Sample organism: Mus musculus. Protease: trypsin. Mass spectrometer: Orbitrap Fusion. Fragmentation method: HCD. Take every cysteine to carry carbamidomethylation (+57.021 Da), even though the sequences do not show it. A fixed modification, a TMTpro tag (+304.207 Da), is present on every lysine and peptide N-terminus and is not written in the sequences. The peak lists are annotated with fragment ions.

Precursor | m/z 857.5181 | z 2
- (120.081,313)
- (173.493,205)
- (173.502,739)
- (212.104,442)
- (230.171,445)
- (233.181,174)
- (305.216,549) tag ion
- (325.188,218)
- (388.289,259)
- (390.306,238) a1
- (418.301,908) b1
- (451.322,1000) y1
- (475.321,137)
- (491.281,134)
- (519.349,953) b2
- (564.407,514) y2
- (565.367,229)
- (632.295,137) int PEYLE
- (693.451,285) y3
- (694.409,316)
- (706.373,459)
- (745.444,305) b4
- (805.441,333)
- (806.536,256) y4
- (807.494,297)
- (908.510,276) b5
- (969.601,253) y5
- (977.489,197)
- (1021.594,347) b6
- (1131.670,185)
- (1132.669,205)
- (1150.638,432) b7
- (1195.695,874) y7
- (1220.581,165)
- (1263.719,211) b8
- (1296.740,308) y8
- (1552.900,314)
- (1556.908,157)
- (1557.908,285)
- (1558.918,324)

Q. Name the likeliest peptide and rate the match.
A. LTPEYLELK
Est. probability: 99%
Likely interfering peptide: DATNVGDEGGFAPNILENK/3 at m/z 857.12, with b2 491.281, y2 565.367, y3 694.409, b4 706.373, b5 805.441, y4 807.494, b7 977.489, y7 1131.670, b10 1220.581